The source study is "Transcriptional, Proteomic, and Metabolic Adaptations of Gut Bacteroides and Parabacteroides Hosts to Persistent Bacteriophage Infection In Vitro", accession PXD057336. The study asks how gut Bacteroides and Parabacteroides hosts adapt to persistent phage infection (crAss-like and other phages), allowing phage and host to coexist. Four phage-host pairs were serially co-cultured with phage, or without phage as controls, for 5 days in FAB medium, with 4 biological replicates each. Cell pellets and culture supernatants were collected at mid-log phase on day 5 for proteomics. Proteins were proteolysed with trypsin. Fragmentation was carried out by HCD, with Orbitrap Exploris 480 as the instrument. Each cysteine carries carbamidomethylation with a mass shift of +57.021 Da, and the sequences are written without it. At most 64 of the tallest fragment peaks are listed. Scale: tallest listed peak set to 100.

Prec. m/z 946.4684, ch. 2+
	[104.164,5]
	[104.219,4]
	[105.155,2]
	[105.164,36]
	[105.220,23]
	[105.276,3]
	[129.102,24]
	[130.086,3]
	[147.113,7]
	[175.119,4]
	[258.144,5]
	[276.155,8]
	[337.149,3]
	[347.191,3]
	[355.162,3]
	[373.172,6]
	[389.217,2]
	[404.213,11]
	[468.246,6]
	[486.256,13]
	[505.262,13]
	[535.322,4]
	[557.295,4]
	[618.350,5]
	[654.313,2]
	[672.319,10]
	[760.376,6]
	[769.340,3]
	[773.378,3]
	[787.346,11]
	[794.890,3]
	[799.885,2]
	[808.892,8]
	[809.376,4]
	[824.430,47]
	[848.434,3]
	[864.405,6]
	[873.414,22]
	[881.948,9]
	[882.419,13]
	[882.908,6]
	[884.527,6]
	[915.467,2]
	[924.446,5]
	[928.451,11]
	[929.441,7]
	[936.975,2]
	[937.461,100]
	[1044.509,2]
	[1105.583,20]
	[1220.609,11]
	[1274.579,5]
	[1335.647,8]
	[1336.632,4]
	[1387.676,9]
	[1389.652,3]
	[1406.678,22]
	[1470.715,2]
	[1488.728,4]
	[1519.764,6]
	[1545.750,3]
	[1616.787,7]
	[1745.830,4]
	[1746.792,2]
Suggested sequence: EDKIADDTRTEITGAEK [0.99]
Calculated monoisotopic mass: 1890.9171 Da
Error: +2.7 ppm
Matched intensity: 75%
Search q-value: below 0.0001
Taxon: Bacteroides intestinalis
Residues the ladder does not order: T8-R9, T10-E11
Matched peaks: y1-H2O 129.102, y1-NH3 130.086, y1 147.113, y2-H2O 258.144, y2 276.155, y3 347.191, b3-H2O 355.162, b3 373.172, y4 404.213, b4-H2O 468.246, b4 486.256, y5 505.262, b5 557.295, y6 618.350, b6-H2O 654.313, b6 672.319, y14++ 760.376, b7-H2O 769.340, b14++ 773.378, b7 787.346, b15-H2O++ 799.885, b15++ 808.892, y15++ 824.430, y8 848.434, b16-H2O++ 864.405, b16++ 873.414, y16++ 881.948, precursor-H2O++ 937.461, b9 1044.509, y10 1105.583, y11 1220.609, b11 1274.579, y12 1335.647, b12 1387.676, y13-NH3 1389.652, y13 1406.678, b13-H2O 1470.715, b13 1488.728, y14 1519.764, b14 1545.750, b15 1616.787, b16 1745.830